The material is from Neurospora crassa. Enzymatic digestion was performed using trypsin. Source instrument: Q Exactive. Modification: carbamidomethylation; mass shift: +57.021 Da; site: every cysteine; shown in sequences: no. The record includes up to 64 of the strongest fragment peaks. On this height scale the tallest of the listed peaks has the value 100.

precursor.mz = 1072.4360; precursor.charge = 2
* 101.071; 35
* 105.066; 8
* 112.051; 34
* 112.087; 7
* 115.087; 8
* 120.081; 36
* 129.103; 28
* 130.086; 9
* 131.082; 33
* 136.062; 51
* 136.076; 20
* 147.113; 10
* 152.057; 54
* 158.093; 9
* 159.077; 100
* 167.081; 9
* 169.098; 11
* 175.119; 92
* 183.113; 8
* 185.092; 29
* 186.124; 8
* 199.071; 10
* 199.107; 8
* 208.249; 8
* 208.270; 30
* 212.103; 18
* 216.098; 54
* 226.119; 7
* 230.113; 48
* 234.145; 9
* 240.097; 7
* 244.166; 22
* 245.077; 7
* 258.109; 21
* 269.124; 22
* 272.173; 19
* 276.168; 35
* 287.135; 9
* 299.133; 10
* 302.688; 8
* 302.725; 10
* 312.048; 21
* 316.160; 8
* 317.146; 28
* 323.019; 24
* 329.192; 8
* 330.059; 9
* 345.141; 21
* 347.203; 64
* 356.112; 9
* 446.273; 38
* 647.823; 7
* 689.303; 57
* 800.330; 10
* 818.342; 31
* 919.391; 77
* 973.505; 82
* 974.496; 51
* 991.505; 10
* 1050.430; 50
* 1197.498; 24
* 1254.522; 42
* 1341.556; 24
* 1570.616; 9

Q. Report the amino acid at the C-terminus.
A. Arginine (R)

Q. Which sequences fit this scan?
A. SAASQEDNSGFMTEY(ph)VATR
Confidence: 99%
Also possible: none

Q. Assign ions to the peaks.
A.
ion	m/z
y1	175.119
y2	276.168
y3	347.203
y4	446.273
y5	689.303
y6	818.342
y7	919.391
y8	1050.430
y9	1197.498
y10	1254.522
y11	1341.556
y13	1570.616
b2	159.077
b3	230.113
b4	317.146
y1-NH3	158.093
y3-H2O	329.192
y6-H2O	800.330
b3-H2O	212.103
b4-H2O	299.133
a2	131.082
internal SQ	216.098
internal QE-H2O	240.097
internal ED	245.077
internal QE	258.109
internal ASQ-H2O	269.124
internal ASQ	287.135
internal SQE	345.141
immonium Q	101.071
immonium R-NH3	112.087
immonium F	120.081
immonium Y	136.076

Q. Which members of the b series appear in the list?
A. b2, b3 and b4.

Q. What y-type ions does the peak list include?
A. y1, y2, y3, y4, y5, y6, y7, y8, y9, y10, y11 and y13.